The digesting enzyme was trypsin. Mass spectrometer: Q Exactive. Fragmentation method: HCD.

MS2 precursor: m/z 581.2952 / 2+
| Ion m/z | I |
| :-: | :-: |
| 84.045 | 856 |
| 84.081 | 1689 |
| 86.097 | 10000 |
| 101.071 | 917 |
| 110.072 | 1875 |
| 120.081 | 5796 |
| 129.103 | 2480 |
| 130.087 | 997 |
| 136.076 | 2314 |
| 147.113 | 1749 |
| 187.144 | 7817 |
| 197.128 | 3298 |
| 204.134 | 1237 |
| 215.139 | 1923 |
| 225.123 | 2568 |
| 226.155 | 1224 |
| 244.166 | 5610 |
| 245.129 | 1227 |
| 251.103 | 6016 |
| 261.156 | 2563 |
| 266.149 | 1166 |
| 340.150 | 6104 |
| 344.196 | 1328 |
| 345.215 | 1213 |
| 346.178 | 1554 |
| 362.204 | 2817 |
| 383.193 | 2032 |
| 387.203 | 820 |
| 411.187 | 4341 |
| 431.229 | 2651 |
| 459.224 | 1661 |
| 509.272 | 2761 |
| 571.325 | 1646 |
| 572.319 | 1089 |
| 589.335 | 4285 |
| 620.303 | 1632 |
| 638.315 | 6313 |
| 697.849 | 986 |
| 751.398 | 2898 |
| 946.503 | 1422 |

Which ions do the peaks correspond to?
mz,ion
147.11,y1
204.13,y2
261.16,y3
362.20,y4
509.27,y5
638.32,y6
751.40,y7
225.12,b2
340.15,b3
411.19,b4
129.10,y1-18
130.09,y1-17
344.20,y4-18
620.30,y6-18
84.05,a1
197.13,a2
383.19,a4
84.08,imm. K-17
86.10,imm. L/I
101.07,imm. Q
120.08,imm. F

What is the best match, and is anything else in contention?
(pyro)-QIDAIEFTGGK
Match probability: 99%
Close rivals: none close

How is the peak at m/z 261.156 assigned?
m/z: 261.156 | Ion: y3 | Description: the last 3 residues (GGK), charge 1+

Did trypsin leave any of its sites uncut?
The peptide contains none.

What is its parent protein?
Uncharacterized protein (NEMVEDRAFT_v1g247592, A7SV43), residues 1202 to 1212.

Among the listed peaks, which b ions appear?
b2, b3 and b4.